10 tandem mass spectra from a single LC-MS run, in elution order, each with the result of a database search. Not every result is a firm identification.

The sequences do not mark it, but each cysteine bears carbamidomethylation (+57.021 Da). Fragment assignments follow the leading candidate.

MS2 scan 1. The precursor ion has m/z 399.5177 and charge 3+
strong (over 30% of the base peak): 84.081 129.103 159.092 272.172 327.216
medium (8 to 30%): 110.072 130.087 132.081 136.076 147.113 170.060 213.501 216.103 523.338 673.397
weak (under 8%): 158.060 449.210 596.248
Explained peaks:
| m/z | ion |
|---|---|
| 272.172 | y2 +PR |
| 449.210 | b3 +YRE |
| 596.248 | b4 +M[Oxidation] |
| 216.103 | b3-H2O²⁺ |
| 136.076 | immonium Y |
Suggested sequence: YREM[Oxidation]VDDPR 0.90
Elemental formula: C49H77N15O18S | Mass error: +1.8 ppm | Bonds covered: 3 of 8 | Stretches of unproven order: Y1-E3, V5-D7, P8-R9

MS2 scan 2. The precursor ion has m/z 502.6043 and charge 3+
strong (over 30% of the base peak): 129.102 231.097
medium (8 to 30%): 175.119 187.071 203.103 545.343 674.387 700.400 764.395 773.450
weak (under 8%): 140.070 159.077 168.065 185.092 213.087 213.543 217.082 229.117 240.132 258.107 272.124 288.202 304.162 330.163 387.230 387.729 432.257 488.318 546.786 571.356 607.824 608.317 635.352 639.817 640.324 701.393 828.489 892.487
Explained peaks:
| m/z | ion |
|---|---|
| 175.119 | y1 +R |
| 288.202 | y2 +I |
| 488.318 | y4 +SL |
| 635.352 | y5 +M[Oxidation] |
| 764.395 | y6 +E |
| 892.487 | y7 +K |
| 546.786 | y9²⁺ +AE |
| 639.817 | y11²⁺ +DA |
| 571.356 | y5-CH4SO |
| 700.400 | y6-CH4SO |
| 828.489 | y7-CH4SO |
| 607.824 | y11-CH4SO²⁺ |
| 640.324 | y11²⁺+i |
Suggested sequence: VKDAAEKEM[Oxidation]SLIR 0.99
Elemental formula: C63H112N18O22S | Mass error: -0.6 ppm | Bonds covered: 8 of 12 | Stretches of unproven order: V1-K2, D3-A4, A5-E6, S10-L11

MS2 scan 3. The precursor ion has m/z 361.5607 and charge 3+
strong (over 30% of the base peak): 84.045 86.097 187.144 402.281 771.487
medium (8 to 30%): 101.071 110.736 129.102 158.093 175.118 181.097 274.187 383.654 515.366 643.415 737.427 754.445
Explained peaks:
| m/z | ion |
|---|---|
| 402.281 | y3 +VRK |
| 515.366 | y4 +L |
| 643.415 | y5 +Q |
| 771.487 | y6 +Q |
| 129.102 | y1-H2O |
| 754.445 | y6-NH3 |
| 181.097 | b2-H2O |
| 84.045 | immonium Q-NH3 |
| 86.097 | immonium L/I |
| 101.071 | immonium Q |
Suggested sequence: PTIQQLVRK 0.99
Elemental formula: C48H87N15O13 | Mass error: -0.5 ppm | Bonds covered: 4 of 8 | Stretches of unproven order: P1-I3, V7-K9

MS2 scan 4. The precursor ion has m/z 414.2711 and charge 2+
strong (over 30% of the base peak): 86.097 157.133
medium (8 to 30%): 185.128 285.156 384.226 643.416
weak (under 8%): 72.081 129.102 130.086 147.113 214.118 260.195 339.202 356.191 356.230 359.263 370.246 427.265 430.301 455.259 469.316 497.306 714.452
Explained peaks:
| m/z | ion |
|---|---|
| 147.113 | y1 +K |
| 260.195 | y2 +I |
| 359.263 | y3 +V |
| 430.301 | y4 +A |
| 643.416 | y7 +GGV |
| 714.452 | y8 +A |
| 185.128 | b2 +LA |
| 129.102 | y1-H2O |
| 130.086 | y1-NH3 |
| 157.133 | a2 |
| 214.118 | GGV internal |
| 285.156 | AGGV internal |
| 72.081 | immonium V |
| 86.097 | immonium L/I |
Suggested sequence: LAGGVAVIK 0.99
Elemental formula: C38H70N10O10 | Mass error: +0.0 ppm | Bonds covered: 6 of 8 | Stretches of unproven order: G3-V5

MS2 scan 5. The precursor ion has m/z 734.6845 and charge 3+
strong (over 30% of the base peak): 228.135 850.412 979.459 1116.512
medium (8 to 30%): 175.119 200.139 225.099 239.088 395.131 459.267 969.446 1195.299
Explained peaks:
| m/z | ion |
|---|---|
| 175.119 | y1 +R |
| 459.267 | y4 +ANV |
| 850.412 | y7 +NNY |
| 979.459 | y8 +E |
| 1116.512 | y9 +H |
| 228.135 | b2 +LN |
| 969.446 | b9-H2O |
| 200.139 | a2 |
| 225.099 | SH internal |
Suggested sequence: LNLSHGDYSVHENNYANVR 0.90
Elemental formula: C94H140N30O32 | Mass error: +3.0 ppm | Bonds covered: 6 of 18 | Stretches of unproven order: L1-N2, L3-V10, N13-Y15, A16-V18

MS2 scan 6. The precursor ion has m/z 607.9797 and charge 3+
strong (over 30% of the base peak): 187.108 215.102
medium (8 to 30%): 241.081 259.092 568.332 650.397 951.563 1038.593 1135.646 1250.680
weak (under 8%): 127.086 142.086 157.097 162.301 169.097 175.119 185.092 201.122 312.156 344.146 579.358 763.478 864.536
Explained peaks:
| m/z | ion |
|---|---|
| 175.119 | y1 +R |
| 579.358 | y4 +LYK |
| 650.397 | y5 +A |
| 763.478 | y6 +L |
| 864.536 | y7 +T |
| 951.563 | y8 +S |
| 1038.593 | y9 +S |
| 1135.646 | y10 +P |
| 568.332 | y10²⁺ |
| 1250.680 | y11 +D |
| 215.102 | b2 +DV |
| 344.146 | b3 +E |
| 187.108 | a2 |
| 157.097 | PS-CO internal |
| 185.092 | PS internal |
| 241.081 | EE-H2O internal |
| 259.092 | EE internal |
| 312.156 | VDP internal |
Suggested sequence: DVEEVDPSSTLALYKR 0.99
Elemental formula: C79H128N20O29 | Mass error: +0.9 ppm | Bonds covered: 11 of 15 | Stretches of unproven order: D1-V2, E4-V5, L13-K15

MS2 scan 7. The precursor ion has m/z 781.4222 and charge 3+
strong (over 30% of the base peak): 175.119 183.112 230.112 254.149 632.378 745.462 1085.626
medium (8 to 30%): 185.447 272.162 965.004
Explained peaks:
| m/z | ion |
|---|---|
| 175.119 | y1 +R |
| 632.378 | y5 |
| 745.462 | y6 +L |
| 1085.626 | y10 |
| 965.004 | y17²⁺ |
| 272.162 | b3 +LSA |
| 183.112 | b2-H2O |
| 254.149 | b3-H2O |
| 230.112 | SAA internal |
Suggested sequence: LSAAATWLGDRDPGSVLTEVKR 0.90
Elemental formula: C102H168N30O33 | Mass error: +2.5 ppm | Bonds covered: 6 of 21 | Stretches of unproven order: L1-A3, T6-D12, P13-V16, T18-K21

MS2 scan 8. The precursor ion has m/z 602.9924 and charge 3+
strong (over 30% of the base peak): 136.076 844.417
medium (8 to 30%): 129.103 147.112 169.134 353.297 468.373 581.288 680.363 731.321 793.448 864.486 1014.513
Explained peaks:
| m/z | ion |
|---|---|
| 147.112 | y1 +K |
| 581.288 | y5 |
| 680.363 | y6 +V |
| 793.448 | y7 +L |
| 864.486 | y8 +A |
| 844.417 | b8 |
| 1014.513 | b10 +VA |
| 129.103 | y1-H2O |
| 136.076 | immonium Y |
Suggested sequence: LTGRSEEAVALVEAYAK 0.90
Elemental formula: C79H131N21O27 | Mass error: +1.7 ppm | Bonds covered: 6 of 16 | Stretches of unproven order: L1-A8, E13-A16

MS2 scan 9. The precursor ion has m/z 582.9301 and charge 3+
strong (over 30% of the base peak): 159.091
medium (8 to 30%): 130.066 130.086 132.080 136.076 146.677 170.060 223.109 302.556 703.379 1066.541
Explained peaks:
| m/z | ion |
|---|---|
| 703.379 | y6 |
| 1066.541 | y9 +PEH |
| 130.086 | y1-NH3 |
| 136.076 | immonium Y |
| 159.091 | immonium W |
Suggested sequence: WSYEDPEHWAEGIK 0.60

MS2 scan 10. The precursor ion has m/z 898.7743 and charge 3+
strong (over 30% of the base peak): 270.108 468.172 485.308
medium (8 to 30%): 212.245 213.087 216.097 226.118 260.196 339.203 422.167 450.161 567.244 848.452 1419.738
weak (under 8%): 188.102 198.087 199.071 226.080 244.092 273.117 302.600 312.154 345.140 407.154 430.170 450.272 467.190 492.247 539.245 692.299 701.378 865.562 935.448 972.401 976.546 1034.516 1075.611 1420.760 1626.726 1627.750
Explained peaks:
| m/z | ion |
|---|---|
| 260.196 | y2 +IK |
| 485.308 | y4 +PQ |
| 701.378 | y6 +TD |
| 848.452 | y7 +F |
| 976.546 | y8 +K |
| 1075.611 | y9 +V |
| 1419.738 | y12 +TNE |
| 216.097 | b2 +QS |
| 273.117 | b3 +G |
| 198.087 | b2-H2O |
| 199.071 | b2-NH3 |
| 467.190 | b5-H2O |
| 468.172 | b5-NH3 |
| 567.244 | b6-NH3 |
| 972.401 | b9-H2O |
| 188.102 | a2 |
| 213.087 | PD internal |
| 226.118 | PQ internal |
| 244.092 | DQ internal |
| 270.108 | GPD internal |
| 312.154 | PDV internal |
| 339.203 | PQI internal |
| 345.140 | TNE internal |
| 407.154 | YDQ internal |
| 430.170 | DQW internal |
| 492.247 | KFTD internal |
Suggested sequence: QSGPDVYDQWVTNEVKFTDPQIK 0.90
Elemental formula: C121H180N30O40 | Mass error: +1.4 ppm | Bonds covered: 9 of 22 | Stretches of unproven order: Q1-S2, P4-V11, T12-E14, T18-D19, P20-Q21, I22-K23

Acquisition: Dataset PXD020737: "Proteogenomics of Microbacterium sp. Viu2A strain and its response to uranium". The origin of the sample is Microbacterium sp. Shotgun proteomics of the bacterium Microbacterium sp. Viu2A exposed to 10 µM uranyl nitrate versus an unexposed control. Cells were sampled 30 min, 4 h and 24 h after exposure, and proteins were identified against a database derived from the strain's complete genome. Recorded for this sample: strain: Viu2A. The proteins had been digested by trypsin. The instrument used was Q Exactive HF.